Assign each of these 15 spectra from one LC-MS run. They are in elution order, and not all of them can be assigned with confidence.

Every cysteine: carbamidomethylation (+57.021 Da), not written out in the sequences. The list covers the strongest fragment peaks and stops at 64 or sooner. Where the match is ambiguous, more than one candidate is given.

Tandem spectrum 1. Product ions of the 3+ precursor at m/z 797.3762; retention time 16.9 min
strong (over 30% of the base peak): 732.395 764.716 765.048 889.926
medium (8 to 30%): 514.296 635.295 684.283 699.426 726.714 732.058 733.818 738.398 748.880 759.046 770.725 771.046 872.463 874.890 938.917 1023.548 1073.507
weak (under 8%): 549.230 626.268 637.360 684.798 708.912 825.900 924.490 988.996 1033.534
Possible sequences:
- RRS(+79.97)S(+79.97)PSARPPDVPGQQPQAAK [70%]
- RRSS(+79.97)PS(+79.97)ARPPDVPGQQPQAAK [15%]
- another sequence or form [15%]
Annotation, taking the likeliest candidate:
* 514.296 = y_5
* 549.230 = b_4-H3PO4
* 635.295 = b_11-H3PO4(2+)
* 684.283 = b_11(2+)
* 733.818 = b_12(2+)
* 764.716 = prec-H3PO4(3+)
* 765.048 = prec-H3PO4(3+) 13C
* 825.900 = b_15-H3PO4(2+)
* 872.463 = y_17(2+)
* 874.890 = b_15(2+)
* 889.926 = b_16-H3PO4(2+)
* 924.490 = y_9
* 938.917 = b_16(2+)
* 1023.548 = y_10
* 1073.507 = b_20-H3PO4(2+)

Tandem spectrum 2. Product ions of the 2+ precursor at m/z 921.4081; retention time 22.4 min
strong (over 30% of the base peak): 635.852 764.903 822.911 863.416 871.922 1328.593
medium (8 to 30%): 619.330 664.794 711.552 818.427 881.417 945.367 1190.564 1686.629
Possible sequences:
- ANVLSS(+79.97)PCDQAGLHHR [30%]
- ANVLS(+79.97)SPCDQAGLHHR [30%]
- another sequence or form [40%]
Annotation, taking the likeliest candidate:
* 619.330 = y_5
* 818.427 = y_7
* 1190.564 = y_10

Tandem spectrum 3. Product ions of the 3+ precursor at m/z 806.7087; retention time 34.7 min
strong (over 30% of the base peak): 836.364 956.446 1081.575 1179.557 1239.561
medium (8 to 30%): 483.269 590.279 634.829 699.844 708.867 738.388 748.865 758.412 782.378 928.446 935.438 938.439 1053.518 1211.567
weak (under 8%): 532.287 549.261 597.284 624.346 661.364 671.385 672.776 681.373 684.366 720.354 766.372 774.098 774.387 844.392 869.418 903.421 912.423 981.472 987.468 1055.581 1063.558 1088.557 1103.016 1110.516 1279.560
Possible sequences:
- RASPAPSDSSPGEPFVGGPVSS(+79.97)PR [60%]
- RASPAPSDSSPGEPFVGGPVS(+79.97)SPR [30%]
Annotation, taking the likeliest candidate:
* 483.269 = b_5
* 590.279 = y_11(2+)
* 624.346 = y_6-H3PO4
* 681.373 = y_7-H3PO4
* 738.388 = y_8-H3PO4
* 782.378 = b_8
* 836.364 = y_8
* 869.418 = b_9
* 928.446 = a_10
* 935.438 = y_9
* 938.439 = b_10-H2O
* 956.446 = b_10
* 981.472 = b_21-H2O(2+)
* 1081.575 = y_11-H3PO4
* 1110.516 = b_12
* 1179.557 = y_11
* 1211.567 = a_13
* 1239.561 = b_13

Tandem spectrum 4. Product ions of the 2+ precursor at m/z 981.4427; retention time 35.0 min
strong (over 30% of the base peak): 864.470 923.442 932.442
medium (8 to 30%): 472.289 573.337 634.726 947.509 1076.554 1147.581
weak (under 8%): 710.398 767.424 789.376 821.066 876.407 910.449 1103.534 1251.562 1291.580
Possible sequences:
- LSSWDQAET(+79.97)PGHTPSLR [99%]
Annotation:
* 472.289 = y_4
* 573.337 = y_5
* 710.398 = y_6
* 767.424 = y_7
* 864.470 = y_8
* 947.509 = y_9-H3PO4
* 1076.554 = y_10-H3PO4
* 1147.581 = y_11-H3PO4
* 1291.580 = b_12-H3PO4

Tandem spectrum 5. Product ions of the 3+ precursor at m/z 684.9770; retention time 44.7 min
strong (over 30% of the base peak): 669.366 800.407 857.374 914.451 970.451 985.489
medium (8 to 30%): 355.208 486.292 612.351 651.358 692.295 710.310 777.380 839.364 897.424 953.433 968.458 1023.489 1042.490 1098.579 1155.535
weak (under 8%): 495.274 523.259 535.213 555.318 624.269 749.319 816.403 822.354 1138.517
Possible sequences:
- S(+79.97)PTGPSNSFLANMGGTVAHK [55%]
- SPTGPS(+79.97)NSFLANMGGTVAHK [15%]
- SPT(+79.97)GPSNSFLANMGGTVAHK [10%]
- SPTGPSNS(+79.97)FLANMGGTVAHK [5%]
Annotation, taking the likeliest candidate:
* 355.208 = y_3
* 555.318 = y_5
* 612.351 = y_6
* 651.358 = y_7-H2O
* 669.366 = y_7
* 710.310 = b_8-H3PO4
* 800.407 = y_8
* 857.374 = b_9-H3PO4
* 897.424 = y_9-NH3
* 914.451 = y_9
* 968.458 = y_10-NH3
* 985.489 = y_10
* 1098.579 = y_11
* 1155.535 = b_12-H3PO4

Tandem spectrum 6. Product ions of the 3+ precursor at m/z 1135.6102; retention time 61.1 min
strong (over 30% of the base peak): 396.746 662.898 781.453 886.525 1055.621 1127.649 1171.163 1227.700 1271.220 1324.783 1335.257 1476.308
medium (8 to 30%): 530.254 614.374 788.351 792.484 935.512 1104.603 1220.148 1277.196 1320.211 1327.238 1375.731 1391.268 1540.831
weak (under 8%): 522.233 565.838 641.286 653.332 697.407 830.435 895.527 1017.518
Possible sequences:
- ILEGPQQSLSGSPLQPIPAS(+79.97)PPPQIPPGLRPR [90%]
Annotation:
* 396.746 = y_7(2+)
* 565.838 = y_10(2+)
* 614.374 = y_11(2+)
* 662.898 = y_12(2+)
* 697.407 = y_13-H3PO4(2+)
* 781.453 = y_15-H3PO4(2+)
* 792.484 = y_7
* 830.435 = y_15(2+)
* 886.525 = y_17-H3PO4(2+)
* 935.512 = y_17(2+)
* 1055.621 = y_20-H3PO4(2+)
* 1104.603 = y_20(2+)
* 1127.649 = y_22-H3PO4(2+)
* 1171.163 = y_23-H3PO4(2+)
* 1220.148 = y_23(2+)
* 1227.700 = y_24-H3PO4(2+)
* 1271.220 = y_25-H3PO4(2+)
* 1320.211 = y_25(2+)
* 1324.783 = y_12
* 1335.257 = y_26-H3PO4(2+)
* 1375.731 = y_26-NH3(2+)
* 1476.308 = y_29-H3PO4(2+)
* 1540.831 = y_30-H3PO4(2+)

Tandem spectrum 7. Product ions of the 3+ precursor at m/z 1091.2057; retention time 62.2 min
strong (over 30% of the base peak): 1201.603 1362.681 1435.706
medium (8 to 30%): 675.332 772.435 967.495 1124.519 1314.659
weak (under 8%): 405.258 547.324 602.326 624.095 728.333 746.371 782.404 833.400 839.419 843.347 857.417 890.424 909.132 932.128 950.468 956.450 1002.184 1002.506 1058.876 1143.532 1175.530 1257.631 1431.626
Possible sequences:
- LGPIS(+79.97)PPQPPSVSAWNKPLTSFGSAPSSEGAK [90%]
Annotation:
* 547.324 = b_6-H3PO4
* 675.332 = y_7
* 746.371 = y_8
* 772.435 = b_8-H3PO4
* 782.404 = y_16(2+)
* 833.400 = y_9
* 839.419 = y_17(2+)
* 890.424 = y_10
* 967.495 = b_18(2+)
* 1002.506 = y_20-H2O(2+)
* 1124.519 = y_12
* 1201.603 = y_24(2+)
* 1362.681 = y_27(2+)
* 1435.706 = y_15

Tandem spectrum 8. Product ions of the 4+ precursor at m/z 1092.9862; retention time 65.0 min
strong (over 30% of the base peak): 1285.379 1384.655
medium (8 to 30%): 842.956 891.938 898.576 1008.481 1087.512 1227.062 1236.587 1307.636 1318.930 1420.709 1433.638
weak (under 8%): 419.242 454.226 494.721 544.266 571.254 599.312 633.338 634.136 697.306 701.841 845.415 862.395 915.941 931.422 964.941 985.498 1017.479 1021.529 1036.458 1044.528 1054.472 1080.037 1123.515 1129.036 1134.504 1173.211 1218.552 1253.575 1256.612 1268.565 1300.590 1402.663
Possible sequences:
- SAEEPGALDGGEPHGVPAFPDEVQS(+79.97)EHELALDYPDVDIMR [90%]
Annotation:
* 419.242 = y_3
* 454.226 = int(PGALD)
* 633.338 = y_5
* 845.415 = y_7
* 1008.481 = y_8
* 1123.515 = y_9
* 1227.062 = y_21-H3PO4(2+)
* 1236.587 = y_10
* 1300.590 = y_22-H3PO4(2+)
* 1307.636 = y_11
* 1384.655 = y_24-H3PO4(2+)
* 1420.709 = y_12
* 1433.638 = y_24(2+)

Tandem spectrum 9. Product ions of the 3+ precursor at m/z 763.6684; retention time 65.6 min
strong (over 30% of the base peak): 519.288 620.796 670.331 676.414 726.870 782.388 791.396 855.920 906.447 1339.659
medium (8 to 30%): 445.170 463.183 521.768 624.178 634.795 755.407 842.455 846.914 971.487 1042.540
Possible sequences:
- ESYTEEIVS(+79.97)EAESHVSGISR [99%]
Annotation:
* 463.183 = b_4-H2O
* 519.288 = y_5
* 521.768 = y_10(2+)
* 620.796 = y_12-H3PO4(2+)
* 670.331 = y_13-H3PO4(2+)
* 726.870 = y_14-H3PO4(2+)
* 755.407 = y_7
* 791.396 = y_15-H3PO4(2+)
* 842.455 = y_8
* 855.920 = y_16-H3PO4(2+)
* 906.447 = y_17-H3PO4(2+)
* 971.487 = y_9
* 1042.540 = y_10
* 1339.659 = y_13-H3PO4

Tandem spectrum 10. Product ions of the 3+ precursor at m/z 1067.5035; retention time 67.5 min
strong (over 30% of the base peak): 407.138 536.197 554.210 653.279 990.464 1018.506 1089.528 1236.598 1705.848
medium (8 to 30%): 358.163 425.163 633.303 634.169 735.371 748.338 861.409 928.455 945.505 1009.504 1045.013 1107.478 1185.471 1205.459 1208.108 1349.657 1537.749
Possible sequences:
- EPDTEVITVEKSS(+79.97)PATSLFVELDEEEVK [55%]
- EPDT(+79.97)EVITVEKSSPATSLFVELDEEEVK [15%]
- EPDTEVITVEKS(+79.97)SPATSLFVELDEEEVK [10%]
- EPDTEVIT(+79.97)VEKSSPATSLFVELDEEEVK [10%]
Annotation, taking the likeliest candidate:
* 425.163 = b_4-H2O
* 554.210 = b_5-H2O
* 633.303 = y_5
* 653.279 = b_6-H2O
* 748.338 = y_6
* 861.409 = y_7
* 990.464 = y_8
* 1089.528 = y_9
* 1236.598 = y_10
* 1349.657 = y_11
* 1537.749 = y_13
* 1705.848 = y_15

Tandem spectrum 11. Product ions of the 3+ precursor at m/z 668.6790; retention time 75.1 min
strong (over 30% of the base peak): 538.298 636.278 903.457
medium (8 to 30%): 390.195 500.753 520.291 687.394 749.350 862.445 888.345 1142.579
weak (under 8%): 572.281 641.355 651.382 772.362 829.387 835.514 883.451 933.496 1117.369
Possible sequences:
- LQANLTFDPAALLPGAS(+79.97)PK [90%]
Annotation:
* 538.298 = y_6-H3PO4
* 636.278 = y_6
* 641.355 = b_6
* 651.382 = y_7-H3PO4
* 749.350 = y_7
* 835.514 = y_9-H3PO4
* 862.445 = y_8
* 903.457 = b_8
* 933.496 = y_9
* 1142.579 = b_11

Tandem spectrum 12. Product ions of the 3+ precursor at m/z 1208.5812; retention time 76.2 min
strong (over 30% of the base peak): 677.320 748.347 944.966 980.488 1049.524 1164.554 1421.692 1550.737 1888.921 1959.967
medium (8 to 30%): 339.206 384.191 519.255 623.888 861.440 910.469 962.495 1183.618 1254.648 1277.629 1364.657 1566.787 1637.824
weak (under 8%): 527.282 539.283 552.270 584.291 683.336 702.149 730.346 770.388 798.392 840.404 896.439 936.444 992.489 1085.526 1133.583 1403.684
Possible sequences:
- S(+79.97)QSVPASTGLGWGSGLVAPLQEGSIDSTLAGTQDTR [20%]
- SQSVPAS(+79.97)TGLGWGSGLVAPLQEGSIDSTLAGTQDTR [20%]
- SQS(+79.97)VPASTGLGWGSGLVAPLQEGSIDSTLAGTQDTR [20%]
- SQSVPASTGLGWGS(+79.97)GLVAPLQEGSIDSTLAGTQDTR [15%]
- another sequence or form [25%]
Annotation, taking the likeliest candidate:
* 339.206 = int(PLQ)
* 384.191 = b_4-H3PO4
* 519.255 = y_4
* 527.282 = int(PASTGL)
* 552.270 = b_6-H3PO4
* 677.320 = y_6
* 730.346 = y_7-H2O
* 748.347 = y_7
* 861.440 = y_8
* 896.439 = y_17(2+)
* 910.469 = b_10-H3PO4
* 936.444 = y_18-NH3(2+)
* 944.966 = y_18(2+)
* 962.495 = y_9
* 980.488 = y_19(2+)
* 1049.524 = y_10
* 1164.554 = y_11
* 1277.629 = y_12
* 1364.657 = y_13
* 1403.684 = y_14-H2O
* 1421.692 = y_14
* 1550.737 = y_15
* 1566.787 = b_17-H3PO4
* 1637.824 = b_18-H3PO4
* 1888.921 = y_18
* 1959.967 = y_19

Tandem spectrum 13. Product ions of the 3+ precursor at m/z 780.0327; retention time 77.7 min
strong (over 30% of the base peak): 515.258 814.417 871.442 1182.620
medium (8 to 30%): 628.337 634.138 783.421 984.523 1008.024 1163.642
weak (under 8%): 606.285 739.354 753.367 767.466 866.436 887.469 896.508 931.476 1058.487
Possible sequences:
- GDLS(+79.97)PSSLTSMPTLGWLPENR [50%]
- GDLSPSSLTS(+79.97)MPTLGWLPENR [15%]
- GDLSPS(+79.97)SLTSMPTLGWLPENR [10%]
- GDLSPSS(+79.97)LTSMPTLGWLPENR [10%]
- another sequence or form [15%]
Annotation, taking the likeliest candidate:
* 515.258 = y_4
* 628.337 = y_5
* 739.354 = b_8-H3PO4
* 814.417 = y_6
* 871.442 = y_7
* 984.523 = y_8
* 1058.487 = b_11-H3PO4
* 1182.620 = y_10

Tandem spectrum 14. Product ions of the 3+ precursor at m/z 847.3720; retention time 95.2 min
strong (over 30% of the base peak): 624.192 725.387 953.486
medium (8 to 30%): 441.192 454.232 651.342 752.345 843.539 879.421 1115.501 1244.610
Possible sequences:
- (-17.03)-QTEVET(+79.97)VMSEVSGFPMPQLDPR [30%]
- (-17.03)-QTEVETVMS(+79.97)EVSGFPMPQLDPR [25%]
- another sequence or form [45%]
Annotation, taking the likeliest candidate:
* 441.192 = b_4
* 454.232 = int(PQLD)
* 725.387 = y_6
* 752.345 = b_7-H3PO4
* 953.486 = y_8
* 1244.610 = y_11

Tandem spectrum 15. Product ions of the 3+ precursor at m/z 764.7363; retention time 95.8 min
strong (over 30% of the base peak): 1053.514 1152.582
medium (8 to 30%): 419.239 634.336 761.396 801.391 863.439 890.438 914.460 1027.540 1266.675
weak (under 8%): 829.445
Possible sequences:
- ALEMGAVEILIVYENLDIMR [90%]
Annotation:
* 419.239 = y_3
* 761.396 = y_6
* 801.391 = b_8
* 890.438 = y_7
* 914.460 = b_9
* 1027.540 = b_10
* 1053.514 = y_8
* 1152.582 = y_9

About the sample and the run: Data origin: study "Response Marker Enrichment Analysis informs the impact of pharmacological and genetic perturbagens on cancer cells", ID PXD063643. The origin of the sample is Homo sapiens. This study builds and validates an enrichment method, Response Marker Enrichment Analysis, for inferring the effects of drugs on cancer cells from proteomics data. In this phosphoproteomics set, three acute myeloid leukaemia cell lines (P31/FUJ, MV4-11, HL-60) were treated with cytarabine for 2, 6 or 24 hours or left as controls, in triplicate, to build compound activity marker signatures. Proteins were digested with trypsin. Instrument: Q Exactive.